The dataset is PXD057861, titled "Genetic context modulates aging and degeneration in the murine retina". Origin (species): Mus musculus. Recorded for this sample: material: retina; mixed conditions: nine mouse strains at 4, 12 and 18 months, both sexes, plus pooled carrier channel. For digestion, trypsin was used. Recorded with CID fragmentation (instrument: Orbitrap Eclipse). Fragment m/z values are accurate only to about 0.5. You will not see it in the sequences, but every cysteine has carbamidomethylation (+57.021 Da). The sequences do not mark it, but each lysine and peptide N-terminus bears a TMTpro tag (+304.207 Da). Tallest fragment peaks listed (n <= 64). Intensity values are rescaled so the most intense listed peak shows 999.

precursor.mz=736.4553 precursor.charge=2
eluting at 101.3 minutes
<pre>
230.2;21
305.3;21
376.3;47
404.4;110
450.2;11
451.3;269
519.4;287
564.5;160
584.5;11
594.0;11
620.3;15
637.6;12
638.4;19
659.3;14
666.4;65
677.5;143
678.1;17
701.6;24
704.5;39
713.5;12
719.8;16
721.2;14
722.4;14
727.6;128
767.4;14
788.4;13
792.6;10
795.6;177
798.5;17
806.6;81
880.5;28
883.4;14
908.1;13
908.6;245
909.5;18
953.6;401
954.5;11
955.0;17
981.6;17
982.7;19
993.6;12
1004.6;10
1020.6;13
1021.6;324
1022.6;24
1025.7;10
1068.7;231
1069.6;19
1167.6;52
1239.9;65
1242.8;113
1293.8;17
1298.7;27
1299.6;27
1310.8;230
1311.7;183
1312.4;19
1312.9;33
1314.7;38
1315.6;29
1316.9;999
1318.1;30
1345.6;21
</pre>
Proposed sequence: VDFELIK (99%)
Calculated mass: 1470.8943 Da; Mass error: +1.2 ppm; Share of listed intensity explained: 54%; Cleavages seen: 6 of 6; Protein's organism: Mus musculus; Specificity: one end was not made by the enzyme
Fragment matches:
| m/z | ion |
|---|---|
| 376.3 | a1 |
| 404.4 | b1 |
| 451.3 | y1 |
| 519.4 | b2 |
| 564.5 | y2 |
| 666.4 | b3 |
| 677.5 | y3 |
| 727.6 | prec-H2O++ |
| 795.6 | b4 |
| 806.6 | y4 |
| 880.5 | a5 |
| 908.6 | b5 |
| 909.5 | b5 iso1 |
| 953.6 | y5 |
| 954.5 | y5 iso1 |
| 1021.6 | b6 |
| 1022.6 | b6 iso1 |
| 1068.7 | y6 |
| 1069.6 | y6 iso1 |